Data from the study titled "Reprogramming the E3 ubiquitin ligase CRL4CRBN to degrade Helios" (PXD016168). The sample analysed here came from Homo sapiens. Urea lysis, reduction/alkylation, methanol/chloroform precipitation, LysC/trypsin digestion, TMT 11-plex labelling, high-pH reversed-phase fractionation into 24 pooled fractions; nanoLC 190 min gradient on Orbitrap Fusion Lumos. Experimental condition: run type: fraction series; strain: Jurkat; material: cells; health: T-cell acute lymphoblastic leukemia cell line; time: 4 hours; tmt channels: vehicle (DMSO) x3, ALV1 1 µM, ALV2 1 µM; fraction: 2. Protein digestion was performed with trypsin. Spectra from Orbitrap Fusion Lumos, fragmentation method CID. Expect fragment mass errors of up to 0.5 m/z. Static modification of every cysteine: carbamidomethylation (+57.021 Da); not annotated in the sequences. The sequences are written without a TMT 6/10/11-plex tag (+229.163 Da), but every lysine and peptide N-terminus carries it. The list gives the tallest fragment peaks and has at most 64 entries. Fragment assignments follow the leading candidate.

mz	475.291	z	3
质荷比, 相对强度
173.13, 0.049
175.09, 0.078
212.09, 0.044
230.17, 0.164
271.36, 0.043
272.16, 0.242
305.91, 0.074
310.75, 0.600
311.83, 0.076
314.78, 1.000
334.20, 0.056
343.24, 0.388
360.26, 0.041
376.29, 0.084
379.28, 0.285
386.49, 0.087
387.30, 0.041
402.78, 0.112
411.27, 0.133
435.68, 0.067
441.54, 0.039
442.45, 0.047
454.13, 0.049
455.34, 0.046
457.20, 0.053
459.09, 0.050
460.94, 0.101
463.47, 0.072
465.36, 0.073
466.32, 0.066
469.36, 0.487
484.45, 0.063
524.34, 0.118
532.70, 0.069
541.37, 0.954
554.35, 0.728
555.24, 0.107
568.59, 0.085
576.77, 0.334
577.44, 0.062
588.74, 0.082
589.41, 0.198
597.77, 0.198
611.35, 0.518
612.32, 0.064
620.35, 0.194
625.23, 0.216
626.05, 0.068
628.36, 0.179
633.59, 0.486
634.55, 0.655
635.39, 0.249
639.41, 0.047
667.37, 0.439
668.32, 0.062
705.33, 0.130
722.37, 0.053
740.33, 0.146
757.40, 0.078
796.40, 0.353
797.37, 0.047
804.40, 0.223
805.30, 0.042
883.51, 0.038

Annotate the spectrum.
175.09 -> y1+ +R; 272.16 -> y2+ +P; 541.37 -> y4+ +LR; 628.36 -> y5+ +S; 314.78 -> y5++; 757.40 -> y6+ +E; 379.28 -> y6++; 435.68 -> y7++ +L; 343.24 -> b1+ +L; 554.35 -> b3+ +PN; 667.37 -> b4+ +L; 796.40 -> b5+ +E; 883.51 -> b6+ +S; 576.77 -> b8++ +LR; 625.23 -> b9++ +P; 411.27 -> y3-NH3+; 524.34 -> y4-NH3+; 639.41 -> a4+; 469.36 -> parent-H2O+++; 555.24 -> b3+ iso1; 668.32 -> b4+ iso1; 797.37 -> b5+ iso1

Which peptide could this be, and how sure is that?
LPNLESLRPR
How sure: 0.99
Other possibilities: nothing close

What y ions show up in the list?
y1, y2, y4, y5, y6 and y7.